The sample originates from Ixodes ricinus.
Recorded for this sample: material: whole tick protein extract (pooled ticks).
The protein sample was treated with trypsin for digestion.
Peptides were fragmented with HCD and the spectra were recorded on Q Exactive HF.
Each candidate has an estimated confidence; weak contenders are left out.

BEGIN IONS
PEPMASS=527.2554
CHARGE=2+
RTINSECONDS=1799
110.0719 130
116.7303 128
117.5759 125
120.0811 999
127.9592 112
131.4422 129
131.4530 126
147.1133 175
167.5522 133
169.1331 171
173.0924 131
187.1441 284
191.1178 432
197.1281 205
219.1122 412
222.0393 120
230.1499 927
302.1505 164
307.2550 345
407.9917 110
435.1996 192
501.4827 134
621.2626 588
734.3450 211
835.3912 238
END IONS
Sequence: FATLADC(+57.02)QK - 99%
Modifications: carbamidomethylation on C7 | Molecular formula: C45H72N12O15S | Theoretical neutral mass: 1052.4961 Da | Backbone bonds with an ion: 5 of 8 | Organism: Ixodes ricinus | Neutral mass: 1052.496 Da | Residues the ladder does not order: F1-A2, A5-D6, C7-Q8
Identified fragments: F immonium at 120.0811; y5 at 621.2626; a2 at 191.1178; b2 at 219.1122; y7 at 835.3912; y6 at 734.3450; y3 at 435.1996; y1 at 147.1133; b3-H2O at 302.1505; internal AT at 173.0924